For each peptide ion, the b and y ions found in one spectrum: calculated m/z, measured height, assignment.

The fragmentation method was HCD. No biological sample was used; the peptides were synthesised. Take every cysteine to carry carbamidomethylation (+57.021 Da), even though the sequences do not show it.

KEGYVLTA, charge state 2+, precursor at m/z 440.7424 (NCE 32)
191.103 <100> = y2;
258.145 <12> = b2;
315.166 <4> = b3;
396.219 <3> = b7++;
478.230 <19> = b4;
577.298 <87> = b5;
690.382 <68> = b6;
791.430 <9> = b7

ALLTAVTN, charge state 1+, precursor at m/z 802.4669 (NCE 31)
133.061 <14> = y1;
185.128 <66> = b2;
234.108 <93> = y2;
298.213 <59> = b3;
333.177 <17> = y3;
399.260 <58> = b4;
470.297 <100> = b5;
569.366 <29> = b6

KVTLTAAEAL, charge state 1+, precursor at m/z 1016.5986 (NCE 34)
203.139 <12> = y2;
228.171 <18> = b2;
329.218 <34> = b3;
442.302 <40> = b4;
543.350 <44> = b5;
614.387 <77> = b6;
685.424 <89> = b7;
814.467 <100> = b8;
885.504 <71> = b9

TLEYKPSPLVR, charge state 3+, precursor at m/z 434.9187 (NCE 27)
175.119 <4> = y1;
215.139 <19> = b2;
242.666 <3> = y4++;
274.187 <2> = y2;
334.708 <4> = y6++;
344.182 <2> = b3;
387.271 <3> = y3;
398.756 <15> = y7++;
458.742 <4> = b8++;
480.287 <7> = y8++;
484.324 <10> = y4;
544.809 <27> = y9++;
571.356 <5> = y5;
601.351 <15> = y10++;
668.409 <100> = y6;
796.504 <5> = y7;
959.567 <1> = y8

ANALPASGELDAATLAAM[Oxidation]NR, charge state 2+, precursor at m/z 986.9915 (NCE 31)
175.119 <5> = y1;
186.087 <33> = b2;
257.124 <100> = b3;
370.208 <8> = b4;
436.197 <3> = y3;
507.234 <9> = y4;
578.271 <11> = y5;
691.356 <6> = y6;
792.403 <10> = y7;
802.391 <46> = y16++;
858.933 <3> = y17++;
863.440 <9> = y8;
924.479 <2> = b10;
934.477 <15> = y9;
1049.504 <14> = y10;
1162.589 <13> = y11;
1291.631 <3> = y12;
1348.653 <10> = y13;
1435.685 <11> = y14;
1506.722 <4> = y15;
1603.774 <54> = y16

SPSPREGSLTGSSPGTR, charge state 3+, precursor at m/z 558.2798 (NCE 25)
185.092 <24> = b2;
215.624 <22> = y4++;
259.140 <6> = y5++;
272.124 <8> = b3;
331.167 <1> = y7++;
333.188 <3> = y3;
381.691 <34> = y8++;
399.691 <3> = b8++;
430.241 <65> = y4;
438.233 <8> = y9++;
456.233 <38> = b9++;
506.757 <62> = b10++;
517.273 <28> = y5;
535.267 <16> = b11++;
578.783 <14> = b12++;
604.305 <41> = y6;
622.299 <15> = b13++;
661.326 <100> = y7;
701.358 <46> = y14++;
744.874 <66> = y15++;
762.374 <49> = y8;
793.400 <5> = y16++;
798.374 <14> = b8;
911.458 <39> = b9;
1012.506 <8> = b10;
1069.527 <5> = b11

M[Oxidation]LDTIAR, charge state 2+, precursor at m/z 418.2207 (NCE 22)
175.119 <7> = y1;
246.156 <17> = y2;
261.127 <25> = b2;
359.240 <10> = y3;
376.154 <9> = b3;
460.288 <29> = y4;
477.201 <4> = b4;
575.315 <100> = y5;
688.399 <19> = y6

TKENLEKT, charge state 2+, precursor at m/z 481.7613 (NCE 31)
120.066 <33> = y1;
230.150 <59> = b2;
248.160 <70> = y2;
359.193 <44> = b3;
377.203 <18> = y3;
422.232 <19> = b7++;
431.237 <59> = y7++;
586.320 <23> = b5;
604.330 <16> = y5;
715.362 <68> = b6;
733.373 <100> = y6

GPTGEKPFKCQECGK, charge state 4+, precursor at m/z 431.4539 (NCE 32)
147.113 <13> = y1;
155.081 <27> = b2;
204.134 <14> = y2;
256.129 <6> = b3;
364.165 <24> = y3;
385.176 <23> = y9+++;
391.152 <8> = y6++;
427.874 <4> = y10+++;
455.199 <14> = y7++;
470.888 <1> = y11+++;
489.895 <26> = y12+++;
493.208 <15> = y4;
523.578 <59> = y13+++;
528.734 <21> = y8++;
555.929 <2> = y14+++;
577.260 <100> = y9++;
621.266 <11> = y5;
641.308 <21> = y10++;
705.829 <4> = y11++;
734.340 <18> = y12++;
781.297 <31> = y6;
784.863 <2> = y13++;
909.392 <12> = y7;
1056.460 <5> = y8;
1153.513 <9> = y9

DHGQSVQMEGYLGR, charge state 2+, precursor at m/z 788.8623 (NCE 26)
175.119 <3> = y1;
232.140 <12> = y2;
253.093 <100> = b2;
310.115 <21> = b3;
345.224 <10> = y3;
438.173 <30> = b4;
508.288 <3> = y4;
525.205 <15> = b5;
565.309 <23> = y5;
624.274 <19> = b6;
662.819 <1> = y12++;
694.352 <15> = y6;
731.349 <44> = y13++;
752.332 <15> = b7;
825.392 <27> = y7;
883.373 <10> = b8;
953.451 <46> = y8;
1012.415 <10> = b9;
1052.519 <20> = y9;
1069.437 <3> = b10;
1139.551 <50> = y10;
1232.500 <5> = b11;
1267.610 <17> = y11;
1324.631 <73> = y12;
1345.584 <5> = b12

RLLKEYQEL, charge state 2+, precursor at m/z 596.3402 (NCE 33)
132.102 <34> = y1;
261.145 <11> = y2;
270.192 <18> = b2;
320.711 <12> = b5++;
383.277 <100> = b3;
389.203 <8> = y3;
402.242 <23> = b6++;
466.272 <22> = b7++;
511.371 <51> = b4;
530.793 <49> = b8++;
640.414 <75> = b5;
803.477 <49> = b6;
809.404 <7> = y6;
931.536 <64> = b7;
1060.579 <13> = b8